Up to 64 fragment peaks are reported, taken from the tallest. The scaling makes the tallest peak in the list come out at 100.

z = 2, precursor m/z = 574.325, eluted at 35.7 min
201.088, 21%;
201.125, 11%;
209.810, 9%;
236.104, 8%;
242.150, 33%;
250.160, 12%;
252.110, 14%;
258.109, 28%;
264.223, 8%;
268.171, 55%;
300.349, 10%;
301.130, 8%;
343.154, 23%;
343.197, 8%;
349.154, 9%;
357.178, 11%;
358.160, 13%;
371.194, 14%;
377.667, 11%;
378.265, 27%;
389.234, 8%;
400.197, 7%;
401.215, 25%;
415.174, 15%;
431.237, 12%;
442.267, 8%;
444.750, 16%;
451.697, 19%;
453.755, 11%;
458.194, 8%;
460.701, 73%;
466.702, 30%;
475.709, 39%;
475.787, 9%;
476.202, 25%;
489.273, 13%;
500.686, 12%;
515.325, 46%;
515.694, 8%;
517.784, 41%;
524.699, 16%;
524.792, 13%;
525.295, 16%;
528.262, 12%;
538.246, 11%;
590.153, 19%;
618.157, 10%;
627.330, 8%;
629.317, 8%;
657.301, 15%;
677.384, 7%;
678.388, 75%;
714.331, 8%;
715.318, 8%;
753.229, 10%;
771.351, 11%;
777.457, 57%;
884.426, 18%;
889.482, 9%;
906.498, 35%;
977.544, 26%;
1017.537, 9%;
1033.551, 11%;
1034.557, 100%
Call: IGAEVYHNLK(+4)
Est. probability: 99%
Mods: a SILAC label on K10; Formula: C52H78[2H]4N14O15; Calculated mass: 1146.6335 Da; Intensity explained: 52%; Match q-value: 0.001; Source protein: Alpha-enolase (ENO1, P06733); Position in protein: 184-193; Species: Homo sapiens; Order taken from the database: L9-K10
Marked peaks: 201.09 -> int(AE) | 242.15 -> b3 | 252.11 -> int(HN) | 258.11 -> int(GAE) | 264.22 -> y2 | 301.13 -> int(YH) | 343.20 -> a4 | 357.18 -> int(GAEV) | 371.19 -> b4 | 378.27 -> y3 | 389.23 -> y6++ | 400.20 -> int(VYH) | 415.17 -> int(YHN) | 444.75 -> y7-H2O++ | 453.76 -> y7++ | 489.27 -> y8++ | 515.33 -> y4 | 517.78 -> y9++ | 678.39 -> y5 | 777.46 -> y6 | 884.43 -> b8 | 889.48 -> y7-NH3 | 906.50 -> y7 | 977.54 -> y8 | 1017.54 -> y9-NH3 | 1034.56 -> y9

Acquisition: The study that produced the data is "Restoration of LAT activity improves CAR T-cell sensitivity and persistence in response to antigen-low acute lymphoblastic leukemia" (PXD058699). The sample under study is from Homo sapiens. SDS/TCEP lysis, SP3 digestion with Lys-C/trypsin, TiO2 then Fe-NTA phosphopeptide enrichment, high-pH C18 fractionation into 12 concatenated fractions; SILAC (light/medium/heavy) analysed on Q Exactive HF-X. Sample conditions: strain: Jurkat (CD22BBz CAR clone) co-incubated with NALM6; material: cells; time: 15 min co-incubation; extract: phosphopeptides (TiO2 and Fe-NTA enrichment); fraction: high pH fraction 6. Protease for the digest: trypsin. Instrument = Q Exactive HF-X; fragmentation = HCD.